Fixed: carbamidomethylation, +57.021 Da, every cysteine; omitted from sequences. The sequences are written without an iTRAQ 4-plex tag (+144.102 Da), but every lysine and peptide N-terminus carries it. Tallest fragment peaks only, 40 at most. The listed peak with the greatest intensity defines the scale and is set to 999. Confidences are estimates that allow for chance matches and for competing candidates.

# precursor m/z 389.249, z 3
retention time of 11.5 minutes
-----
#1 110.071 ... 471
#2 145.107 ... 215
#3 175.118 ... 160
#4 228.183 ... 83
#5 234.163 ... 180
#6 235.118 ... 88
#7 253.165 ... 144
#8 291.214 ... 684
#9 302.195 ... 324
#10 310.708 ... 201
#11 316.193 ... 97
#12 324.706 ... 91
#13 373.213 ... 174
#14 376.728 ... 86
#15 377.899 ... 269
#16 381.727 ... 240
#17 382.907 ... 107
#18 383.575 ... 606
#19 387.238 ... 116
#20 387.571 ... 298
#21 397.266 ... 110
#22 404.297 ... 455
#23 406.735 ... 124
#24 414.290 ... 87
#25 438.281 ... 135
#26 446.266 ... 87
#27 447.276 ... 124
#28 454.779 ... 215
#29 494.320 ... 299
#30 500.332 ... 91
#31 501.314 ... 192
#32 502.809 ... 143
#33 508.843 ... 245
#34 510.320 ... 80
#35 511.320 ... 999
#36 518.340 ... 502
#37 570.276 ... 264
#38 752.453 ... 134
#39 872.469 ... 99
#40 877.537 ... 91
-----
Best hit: IRPHNLK (0.99)
Mods: only the fixed ones | Chemical formula: C47[13C]6H92N16[15N]2O11 | Cleavages seen: 5 of 6 | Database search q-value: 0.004 | Protein's organism: Homo sapiens | Residues whose order the peaks leave open: P3-H4
Fragment assignments:
y1	291.214
parent-17^3	383.575
y3	518.340
Imm-H	110.071
y2	404.297
b3-17	494.320
b5^2	381.727
tag ion	145.107
y6^2	454.779
y3-17	501.314
b5-17^2	373.213
y5	752.453
b2-17	397.266
b4-17^2	316.193
b4^2	324.706
y3-18	500.332
internal PH	235.118
b2	414.290
y6-17^2	446.266
y5^2	376.728

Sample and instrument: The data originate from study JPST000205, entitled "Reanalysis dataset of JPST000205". In terms of species, the sample is from Homo sapiens. Experimental condition: strain: HCT116; material: cells; health: colorectal cancer; itraq mix: metastatic clone (116, 117) vs non-metastatic parent clone (114, 115). Digestion protease: trypsin. Mass spectrometer: LTQ Orbitrap Velos.